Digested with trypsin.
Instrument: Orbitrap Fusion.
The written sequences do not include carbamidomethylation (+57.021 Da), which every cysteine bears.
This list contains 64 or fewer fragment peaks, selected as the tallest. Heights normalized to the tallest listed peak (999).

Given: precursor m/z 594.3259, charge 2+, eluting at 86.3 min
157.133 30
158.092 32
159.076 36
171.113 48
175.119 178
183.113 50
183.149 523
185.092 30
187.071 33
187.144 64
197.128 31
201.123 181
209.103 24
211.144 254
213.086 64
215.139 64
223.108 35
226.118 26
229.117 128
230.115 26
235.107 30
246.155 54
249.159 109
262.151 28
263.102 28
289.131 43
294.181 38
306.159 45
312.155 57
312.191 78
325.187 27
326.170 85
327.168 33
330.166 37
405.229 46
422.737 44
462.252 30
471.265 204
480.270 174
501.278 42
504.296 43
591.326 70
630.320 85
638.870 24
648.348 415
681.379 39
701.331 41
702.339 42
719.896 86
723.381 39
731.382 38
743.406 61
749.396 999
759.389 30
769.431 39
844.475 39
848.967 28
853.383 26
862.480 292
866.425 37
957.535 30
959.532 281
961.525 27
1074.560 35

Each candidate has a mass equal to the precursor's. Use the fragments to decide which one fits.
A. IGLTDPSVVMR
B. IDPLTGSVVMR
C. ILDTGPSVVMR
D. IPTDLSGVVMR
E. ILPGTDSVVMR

IDPLTGSVVMR, option B.

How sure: 99%
Labelled peaks: y1-NH3 at 158.092; int(TG) at 159.076; y1 at 175.119; int(PL-CO) at 183.149; int(DP-CO) at 185.092; int(LT-CO) at 187.144; int(LT-H2O) at 197.128; a2 at 201.123; int(PL) at 211.144; int(DP) at 213.086; int(LT) at 215.139; b2 at 229.117; y2-NH3 at 289.131; int(PLT-H2O) at 294.181; y2 at 306.159; int(PLT) at 312.191; b3 at 326.170; y3 at 405.229; y8-H2O(2+) at 422.737; y9-H2O(2+) at 471.265; y9(2+) at 480.270; y4 at 504.296; y5 at 591.326; y6 at 648.348; y7-H2O at 731.382; y7 at 749.396; y8-H2O at 844.475; y8 at 862.480; y9 at 959.532; y10 at 1074.560